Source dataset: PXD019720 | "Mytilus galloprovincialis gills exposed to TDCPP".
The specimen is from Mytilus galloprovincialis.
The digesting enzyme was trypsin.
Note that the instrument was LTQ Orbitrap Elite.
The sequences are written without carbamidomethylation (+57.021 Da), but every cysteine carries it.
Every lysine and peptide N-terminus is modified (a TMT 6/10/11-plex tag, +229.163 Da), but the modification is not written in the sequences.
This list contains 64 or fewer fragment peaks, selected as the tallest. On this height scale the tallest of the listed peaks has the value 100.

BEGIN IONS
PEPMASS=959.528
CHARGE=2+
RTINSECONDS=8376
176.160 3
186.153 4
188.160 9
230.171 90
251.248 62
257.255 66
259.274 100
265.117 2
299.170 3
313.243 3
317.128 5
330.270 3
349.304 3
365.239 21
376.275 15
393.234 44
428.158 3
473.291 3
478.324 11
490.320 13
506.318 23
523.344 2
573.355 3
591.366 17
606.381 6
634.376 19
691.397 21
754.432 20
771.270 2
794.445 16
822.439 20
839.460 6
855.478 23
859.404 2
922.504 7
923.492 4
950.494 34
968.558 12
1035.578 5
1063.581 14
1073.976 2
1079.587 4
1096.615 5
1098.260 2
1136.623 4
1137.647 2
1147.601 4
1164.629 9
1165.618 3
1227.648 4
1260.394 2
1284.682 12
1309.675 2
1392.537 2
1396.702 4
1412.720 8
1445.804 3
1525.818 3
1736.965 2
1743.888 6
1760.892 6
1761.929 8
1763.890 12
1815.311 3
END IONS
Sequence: YLQGMQLTYTNK (0.99)
Calculated mass: 1917.0436 Da; Explained intensity: 58%; Bond coverage: 11 of 11; Protein match: VWFA domain-containing protein (MGAL_10B003084, A0A8B6ELM7); Position in protein: 503-514
Matched peaks: 376.275 = y1; 490.320 = y2; 591.366 = y3; 754.432 = y4; 855.478 = y5; 968.558 = y6; 1096.615 = y7; 1284.682 = y9; 1525.818 = y11; 393.234 = b1; 506.318 = b2; 634.376 = b3; 691.397 = b4; 822.439 = b5; 950.494 = b6; 1063.581 = b7; 1164.629 = b8; 473.291 = y2-NH3; 573.355 = y3-H2O; 1079.587 = y7-NH3; 1147.601 = b8-NH3; 1309.675 = b9-H2O; 365.239 = a1; 478.324 = a2; 606.381 = a3; 794.445 = a5; 922.504 = a6; 1035.578 = a7; 265.117 = internal TY; 299.170 = internal LQG; 317.128 = internal QGM; 230.171 = whole tag